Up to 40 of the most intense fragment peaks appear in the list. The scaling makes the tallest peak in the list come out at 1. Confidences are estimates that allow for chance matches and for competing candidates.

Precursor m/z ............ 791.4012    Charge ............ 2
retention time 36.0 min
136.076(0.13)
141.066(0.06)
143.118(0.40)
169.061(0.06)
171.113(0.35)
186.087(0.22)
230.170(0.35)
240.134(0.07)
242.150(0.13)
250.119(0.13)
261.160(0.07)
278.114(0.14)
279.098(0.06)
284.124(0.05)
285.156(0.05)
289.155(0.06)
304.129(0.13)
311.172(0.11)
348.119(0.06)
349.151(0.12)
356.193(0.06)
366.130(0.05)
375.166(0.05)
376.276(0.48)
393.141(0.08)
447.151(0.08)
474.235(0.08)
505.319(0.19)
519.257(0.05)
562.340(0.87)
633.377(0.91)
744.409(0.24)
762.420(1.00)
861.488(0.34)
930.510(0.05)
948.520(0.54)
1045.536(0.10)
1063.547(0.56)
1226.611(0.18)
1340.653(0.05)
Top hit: AVANYDSVEAGEK[+229.1629]
How sure: 0.99
Chemical formula: C65[13C]4H109N16[15N]O25
Precursor error: -0.4 ppm
Share of listed intensity explained: 91%
Cleavages seen: 11 of 12
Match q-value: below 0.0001
Labelled peaks: imm. Y (136.08) | a2 (143.12) | b2 (171.11) | int. AN (186.09) | tag ion (230.17) | b3 (242.15) | int. NY-CO (250.12) | int. NY (278.11) | int. YD (279.10) | int. VAN (285.16) | int. YDS-H2O (348.12) | int. ANY (349.15) | b4 (356.19) | int. YDS (366.13) | y1 (376.28) | int. NYD (393.14) | y2 (505.32) | b5 (519.26) | y3 (562.34) | y4 (633.38) | y5-H2O (744.41) | y5 (762.42) | y6 (861.49) | y7-H2O (930.51) | y7 (948.52) | y8-H2O (1045.54) | y8 (1063.55) | y9 (1226.61) | y10 (1340.65)

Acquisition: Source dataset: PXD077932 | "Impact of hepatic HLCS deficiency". Biological source: Mus musculus. Conditions of this sample: run type: fraction series; material: liver; genotype: Hlcs floxed; time: 24 h fasted; tmt mix: eGFP-injected control and iCre-injected Hlcs liver knockout; fraction: 14. The proteins had been digested by trypsin. Acquired on Orbitrap Fusion Lumos with HCD.